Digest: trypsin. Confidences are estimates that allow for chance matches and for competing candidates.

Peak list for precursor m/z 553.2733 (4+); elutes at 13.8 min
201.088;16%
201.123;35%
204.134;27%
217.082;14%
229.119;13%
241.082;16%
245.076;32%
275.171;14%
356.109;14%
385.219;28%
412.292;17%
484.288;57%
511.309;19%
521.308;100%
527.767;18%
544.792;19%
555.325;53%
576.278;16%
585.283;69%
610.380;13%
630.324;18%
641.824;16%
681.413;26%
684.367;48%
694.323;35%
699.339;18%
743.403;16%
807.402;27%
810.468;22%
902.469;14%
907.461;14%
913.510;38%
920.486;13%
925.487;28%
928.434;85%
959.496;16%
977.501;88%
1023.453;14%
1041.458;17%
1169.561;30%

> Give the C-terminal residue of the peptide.
Lysine, i.e. K.

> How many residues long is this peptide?
A total of 19 residues.

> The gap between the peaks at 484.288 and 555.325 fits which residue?
Peak-to-peak difference 71.037; matches alanine (A), residue mass 71.037.

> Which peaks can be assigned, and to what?
- y4, 511.309
- y5, 610.380
- y5+++, 204.134
- y6, 681.413
- y7, 810.468
- y8, 925.487
- y9++, 527.767
- y10, 1169.561
- y10++, 585.283
- y11++, 641.824
- y12++, 699.339
- y15+++, 576.278
- b3, 385.219
- b4, 484.288
- b5, 555.325
- b6, 684.367
- b8, 928.434
- y8-H2O, 907.461
- internal-AE, 201.088
- internal-DI-CO, 201.123
- internal-ED-CO, 217.082
- internal-DI, 229.119
- internal-ED, 245.076

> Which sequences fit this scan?
KQQVAEEDIDEDEAVRAHK
Match confidence: firm
Probable co-eluting peptide: KGLLSM(+15.99)ANAGK, 2+, precursor 553.31. Ions: y3 275.171, b4 412.292, y7 694.323, y8 807.402, y9 920.486, b10 959.496